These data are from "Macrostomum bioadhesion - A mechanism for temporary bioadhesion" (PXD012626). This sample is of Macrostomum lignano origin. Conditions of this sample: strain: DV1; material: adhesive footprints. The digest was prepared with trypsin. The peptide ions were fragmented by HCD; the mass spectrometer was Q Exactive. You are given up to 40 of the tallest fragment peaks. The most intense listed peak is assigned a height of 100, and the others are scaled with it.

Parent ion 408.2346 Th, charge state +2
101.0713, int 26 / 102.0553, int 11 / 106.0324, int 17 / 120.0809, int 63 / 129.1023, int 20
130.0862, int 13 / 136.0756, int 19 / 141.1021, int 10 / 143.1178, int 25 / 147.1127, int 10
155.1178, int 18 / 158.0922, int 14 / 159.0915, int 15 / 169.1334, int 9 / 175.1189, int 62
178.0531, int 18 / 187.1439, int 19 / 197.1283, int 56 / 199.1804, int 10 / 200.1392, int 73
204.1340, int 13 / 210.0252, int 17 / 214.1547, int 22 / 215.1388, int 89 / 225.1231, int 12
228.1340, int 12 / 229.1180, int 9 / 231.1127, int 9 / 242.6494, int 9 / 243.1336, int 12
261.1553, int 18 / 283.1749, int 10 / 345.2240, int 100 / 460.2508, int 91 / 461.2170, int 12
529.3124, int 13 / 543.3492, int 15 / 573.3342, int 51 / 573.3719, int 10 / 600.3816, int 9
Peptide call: ELIDGLR (confidence 35%) / [Carbamidomethyl]-ALEALNK (confidence 25%)
Another sequence also explains some of the peaks.
What each peak is (top candidate): 102.0553 a1, 158.0922 y1-NH3, 175.1189 y1, 215.1388 a2, 225.1231 b2-H2O, 229.1180 ID internal, 243.1336 b2, 345.2240 y3, 460.2508 y4, 573.3342 y5